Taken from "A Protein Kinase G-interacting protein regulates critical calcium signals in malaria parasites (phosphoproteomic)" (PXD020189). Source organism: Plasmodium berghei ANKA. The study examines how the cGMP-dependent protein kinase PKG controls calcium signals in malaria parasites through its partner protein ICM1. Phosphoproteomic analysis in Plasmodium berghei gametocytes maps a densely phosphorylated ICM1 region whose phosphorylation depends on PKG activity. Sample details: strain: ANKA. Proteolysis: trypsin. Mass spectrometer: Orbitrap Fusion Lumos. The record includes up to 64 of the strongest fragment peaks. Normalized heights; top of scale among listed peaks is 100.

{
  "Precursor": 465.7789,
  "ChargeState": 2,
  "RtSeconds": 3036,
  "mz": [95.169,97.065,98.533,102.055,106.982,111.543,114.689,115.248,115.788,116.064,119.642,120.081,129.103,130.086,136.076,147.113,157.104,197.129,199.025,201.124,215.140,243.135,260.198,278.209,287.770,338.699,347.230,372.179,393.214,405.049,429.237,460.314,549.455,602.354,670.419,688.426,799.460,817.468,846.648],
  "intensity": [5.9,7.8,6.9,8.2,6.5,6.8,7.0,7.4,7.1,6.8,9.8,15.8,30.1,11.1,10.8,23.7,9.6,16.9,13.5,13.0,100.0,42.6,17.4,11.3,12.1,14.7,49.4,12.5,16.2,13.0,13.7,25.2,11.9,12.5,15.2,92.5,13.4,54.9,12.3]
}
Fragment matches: 147.113: y1, 260.198: y2, 347.230: y3, 460.314: y4, 688.426: y6, 817.468: y7, 243.135: b2, 372.179: b3, 129.103: y1-H2O, 130.086: y1-NH3, 670.419: y6-H2O, 799.460: y7-H2O, 215.140: a2, 201.124: internal-IS, 429.237: internal-EVIS, 102.055: imm E
Sequences that fit:
1. LEEVISIK (confidence 99%)
Chemical formula: C42H75N9O14 | Precursor mass error: -0.1 ppm | Matched intensity: 68% | Cleavages seen: 7 of 7 | From protein: LCCL domain-containing protein (PBANKA_1300700, A0A509API0) | Organism: Plasmodium berghei | Order taken from the database: none